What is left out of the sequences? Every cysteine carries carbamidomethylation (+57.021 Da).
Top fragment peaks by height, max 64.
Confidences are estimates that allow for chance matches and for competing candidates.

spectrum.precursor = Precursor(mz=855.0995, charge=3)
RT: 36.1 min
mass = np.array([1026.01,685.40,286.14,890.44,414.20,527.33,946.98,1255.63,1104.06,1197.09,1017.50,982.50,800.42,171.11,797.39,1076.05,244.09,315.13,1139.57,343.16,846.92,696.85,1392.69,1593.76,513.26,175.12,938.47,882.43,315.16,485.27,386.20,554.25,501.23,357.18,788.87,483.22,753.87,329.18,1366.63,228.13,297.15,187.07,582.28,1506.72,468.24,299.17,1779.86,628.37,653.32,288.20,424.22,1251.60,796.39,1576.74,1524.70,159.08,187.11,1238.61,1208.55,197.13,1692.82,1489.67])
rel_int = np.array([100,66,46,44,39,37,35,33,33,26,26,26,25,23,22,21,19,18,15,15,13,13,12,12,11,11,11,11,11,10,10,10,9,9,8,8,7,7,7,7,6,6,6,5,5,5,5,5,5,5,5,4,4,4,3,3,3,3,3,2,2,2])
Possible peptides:
1) AVDAGVSAISVSNHGGNNLDGTPAAIR 99%
PTMs: none; Molecular formula: C106H175N35O39; Error: -0.8 ppm; Share of listed intensity explained: 88%; Bonds covered: 19 of 26; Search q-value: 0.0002
Matched peaks:
m/z 159.08: internal SA
m/z 171.11: b(2)
m/z 175.12: y(1)
m/z 187.07: internal DA
m/z 187.11: internal VS
m/z 228.13: internal NL
m/z 244.09: internal DAG
m/z 286.14: b(3)
m/z 288.20: y(2)
m/z 315.16: internal AGVS
m/z 329.18: a(4)
m/z 343.16: internal NLD
m/z 357.18: b(4)
m/z 386.20: a(5)
m/z 414.20: b(5)
m/z 485.27: a(6)
m/z 513.26: b(6)
m/z 527.33: y(5)
m/z 582.28: b(7)-H2O
m/z 628.37: y(6)
m/z 653.32: b(8)-H2O
m/z 685.40: y(7)
m/z 696.85: y(14)^2+
m/z 753.87: y(15)^2+
m/z 788.87: y(16)-NH3^2+
m/z 797.39: y(16)^2+
m/z 800.42: y(8)
m/z 846.92: y(17)^2+
m/z 882.43: b(19)^2+
m/z 890.44: y(18)^2+
m/z 938.47: y(19)-NH3^2+
m/z 946.98: y(19)^2+
m/z 982.50: y(20)^2+
m/z 1017.50: y(21)-NH3^2+
m/z 1026.01: y(21)^2+
m/z 1104.06: y(23)^2+
m/z 1139.57: y(24)^2+
m/z 1197.09: y(25)^2+
m/z 1238.61: y(13)-NH3
m/z 1255.63: y(13)
m/z 1392.69: y(14)
m/z 1506.72: y(15)
m/z 1576.74: y(16)-NH3
m/z 1593.76: y(16)
m/z 1779.86: y(18)

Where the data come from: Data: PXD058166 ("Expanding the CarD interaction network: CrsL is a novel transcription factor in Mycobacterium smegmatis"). Biological source: Mycolicibacterium smegmatis. FLAG pull-downs were used to find interaction partners of the essential transcription factor CarD and of ApeB in Mycobacterium smegmatis. Eluates from CarD-FLAG, ApeB-FLAG and untagged wild-type strains were analysed at exponential and stationary growth phase, one run each. Sample conditions: material: cells; genotype: CarD-FLAG; treatment: anhydrotetracycline induction; dose: 1 ng/mL anhydrotetracycline; time: stationary phase (24 h); medium: Middlebrook 7H9 with 0.2% glycerol and 0.05% Tween 80; extract: anti-FLAG immunoprecipitation eluate. Digestion enzyme: trypsin. Precursors were fragmented using HCD; instrument: Orbitrap Fusion Lumos.